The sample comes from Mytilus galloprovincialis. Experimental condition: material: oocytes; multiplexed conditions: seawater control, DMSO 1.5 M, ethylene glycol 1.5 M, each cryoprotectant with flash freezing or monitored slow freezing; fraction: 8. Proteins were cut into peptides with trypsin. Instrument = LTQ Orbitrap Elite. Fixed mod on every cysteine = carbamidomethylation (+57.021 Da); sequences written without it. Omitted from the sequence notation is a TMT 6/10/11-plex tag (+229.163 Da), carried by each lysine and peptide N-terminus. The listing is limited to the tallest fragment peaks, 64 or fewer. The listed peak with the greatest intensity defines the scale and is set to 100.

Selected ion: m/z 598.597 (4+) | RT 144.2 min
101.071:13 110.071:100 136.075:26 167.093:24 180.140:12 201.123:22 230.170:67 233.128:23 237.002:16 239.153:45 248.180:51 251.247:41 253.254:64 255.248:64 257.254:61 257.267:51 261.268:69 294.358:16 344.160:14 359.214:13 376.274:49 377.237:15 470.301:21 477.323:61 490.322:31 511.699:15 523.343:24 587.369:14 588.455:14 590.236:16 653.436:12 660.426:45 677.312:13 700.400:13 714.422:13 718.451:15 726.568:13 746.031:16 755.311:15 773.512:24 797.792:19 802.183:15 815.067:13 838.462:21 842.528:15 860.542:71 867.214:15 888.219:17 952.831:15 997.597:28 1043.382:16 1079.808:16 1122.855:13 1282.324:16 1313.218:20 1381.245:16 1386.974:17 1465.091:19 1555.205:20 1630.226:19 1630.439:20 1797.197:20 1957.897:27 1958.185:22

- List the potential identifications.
  FLLGISHPYTTVDIQTK [0.99]

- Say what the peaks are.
  imm(H) (110.071), b6 (860.542), cleaved tag (230.170), y2 (477.323), y1 (376.274), b4 (660.426), b2 (490.322), b7 (997.597), imm(Y) (136.075), b5 (773.512), precursor^3 (797.792), b1 (377.237), b6-18 (842.528), y3-18 (587.369), PYTTVD internal (677.312), imm(Q) (101.071)

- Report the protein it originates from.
  VWFD domain-containing protein (MGAL_10B092382A, A0A8B6HNF8), residues 2098 to 2114 (not unique: other genes encoding it, 1).

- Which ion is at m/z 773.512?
  m/z 773.512: b5, the first 5 residues (FLLGI), charge 1+.

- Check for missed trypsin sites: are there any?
  None.

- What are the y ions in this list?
  y1 and y2.